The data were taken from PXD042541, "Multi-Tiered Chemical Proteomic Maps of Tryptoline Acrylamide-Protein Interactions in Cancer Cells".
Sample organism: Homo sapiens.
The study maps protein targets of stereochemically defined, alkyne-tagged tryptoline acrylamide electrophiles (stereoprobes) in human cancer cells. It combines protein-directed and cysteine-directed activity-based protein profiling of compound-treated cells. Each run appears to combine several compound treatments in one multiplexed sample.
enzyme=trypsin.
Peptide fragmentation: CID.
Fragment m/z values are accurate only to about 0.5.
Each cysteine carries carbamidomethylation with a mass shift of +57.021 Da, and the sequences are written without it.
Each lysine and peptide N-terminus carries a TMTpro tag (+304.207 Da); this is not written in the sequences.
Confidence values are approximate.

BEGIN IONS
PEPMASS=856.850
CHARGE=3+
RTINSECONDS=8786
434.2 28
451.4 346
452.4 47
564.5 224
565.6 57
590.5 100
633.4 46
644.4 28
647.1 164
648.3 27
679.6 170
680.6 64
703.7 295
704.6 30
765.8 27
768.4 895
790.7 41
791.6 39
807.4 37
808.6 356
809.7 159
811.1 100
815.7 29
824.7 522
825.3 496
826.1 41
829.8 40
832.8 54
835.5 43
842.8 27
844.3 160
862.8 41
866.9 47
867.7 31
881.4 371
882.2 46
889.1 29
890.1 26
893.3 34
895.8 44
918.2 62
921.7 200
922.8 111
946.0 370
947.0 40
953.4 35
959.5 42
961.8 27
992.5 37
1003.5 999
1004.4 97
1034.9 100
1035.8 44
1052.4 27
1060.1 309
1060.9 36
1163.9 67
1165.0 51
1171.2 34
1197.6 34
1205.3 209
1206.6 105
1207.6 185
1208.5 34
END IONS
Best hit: KESPELLELIEDLK [firm]
Modified residues: only the fixed ones
Explained intensity: 68%
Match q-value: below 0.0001
Protein match: Something about silencing protein 10 (UTP3, Q9NQZ2)
Order not fixed by the main ion series: K1-E2, S3-E5
What each peak is: 451.4 is y_1 | 452.4 is y_1 iso1 | 564.5 is y_2 | 565.6 is y_2 iso1 | 590.5 is b_5++ | 647.1 is b_6++ | 679.6 is y_3 | 680.6 is y_3 iso1 | 703.7 is b_7++ | 768.4 is b_8++ | 790.7 is y_4-H2O | 808.6 is y_4 | 809.7 is y_4 iso1 | 824.7 is b_9++ | 866.9 is b_2 | 867.7 is b_2 iso1 | 881.4 is b_10++ | 921.7 is y_5 | 922.8 is y_5 iso1 | 946.0 is b_11++ | 1003.5 is b_12++ | 1034.9 is y_6 | 1035.8 is y_6 iso1 | 1163.9 is y_7 | 1165.0 is y_7 iso1